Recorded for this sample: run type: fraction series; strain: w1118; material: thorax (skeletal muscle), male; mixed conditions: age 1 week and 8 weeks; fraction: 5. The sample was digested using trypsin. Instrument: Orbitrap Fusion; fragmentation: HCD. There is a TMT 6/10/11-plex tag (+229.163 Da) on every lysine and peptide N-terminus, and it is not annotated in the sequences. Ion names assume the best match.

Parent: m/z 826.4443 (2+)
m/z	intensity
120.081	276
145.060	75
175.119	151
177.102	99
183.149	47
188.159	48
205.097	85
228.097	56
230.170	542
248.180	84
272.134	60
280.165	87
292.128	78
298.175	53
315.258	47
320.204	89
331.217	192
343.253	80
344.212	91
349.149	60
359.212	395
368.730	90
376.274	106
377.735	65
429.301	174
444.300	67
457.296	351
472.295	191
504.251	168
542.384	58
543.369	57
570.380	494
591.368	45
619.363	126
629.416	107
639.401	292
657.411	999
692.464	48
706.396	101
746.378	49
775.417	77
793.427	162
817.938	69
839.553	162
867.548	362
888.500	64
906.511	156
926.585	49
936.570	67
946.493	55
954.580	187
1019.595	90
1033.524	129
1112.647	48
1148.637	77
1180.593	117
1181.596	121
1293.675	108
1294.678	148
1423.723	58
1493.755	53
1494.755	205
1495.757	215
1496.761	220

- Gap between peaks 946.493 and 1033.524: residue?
  Here the gap is 87.031, a match for serine (S) with its residue mass of 87.032.

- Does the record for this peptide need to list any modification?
  No, none to report.

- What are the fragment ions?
  175.119: y1 +R; 504.251: y4 +QSN; 746.378: y6 +LE; 946.493: y8 +SL; 1033.524: y9 +S; 1180.593: y10 +F; 1293.675: y11 +L; 359.212: b1 +E; 472.295: b2 +L; 619.363: b3 +F; 706.396: b4 +S; 793.427: b5 +S; 906.511: b6 +L; 1019.595: b7 +L; 1148.637: b8 +E; 272.134: y2-NH3; 775.417: b5-H2O; 888.500: b6-H2O; 331.217: a1; 444.300: a2; 591.368: a3; 817.938: precursor-NH3^2; 120.081: Imm-F; 230.170: intact tag; 1181.596: y10 isotope; 1294.678: y11 isotope

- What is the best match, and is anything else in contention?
  ELFSSLLEQSNR, almost certain